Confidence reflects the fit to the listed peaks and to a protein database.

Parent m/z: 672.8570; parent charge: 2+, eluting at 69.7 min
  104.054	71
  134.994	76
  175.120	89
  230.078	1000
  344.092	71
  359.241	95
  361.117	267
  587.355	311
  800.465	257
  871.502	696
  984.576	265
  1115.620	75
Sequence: DNMLANVVEALR (very strong, 99%)
Formula: C56H97N17O19S
Calculated monoisotopic mass: 1343.6867 Da
Backbone bonds with an ion: 7 of 11
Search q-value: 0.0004
From protein: Large ribosomal subunit protein uL16 (rpl10, Q54J69)
Protein positions: 142-153
Organism: Dictyostelium discoideum
Measured neutral mass: 1343.699 Da
Identified fragments:
104.054,Imm-M
175.120,y1
230.078,b2
344.092,b3-NH3
359.241,y3
361.117,b3
587.355,y5
800.465,y7
871.502,y8
984.576,y9
1115.620,y10

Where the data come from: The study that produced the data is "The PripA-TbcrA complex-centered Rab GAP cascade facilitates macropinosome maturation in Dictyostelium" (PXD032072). Taxonomy: Dictyostelium discoideum. Proteolysis was carried out with trypsin. Instrument: Q Exactive, HCD.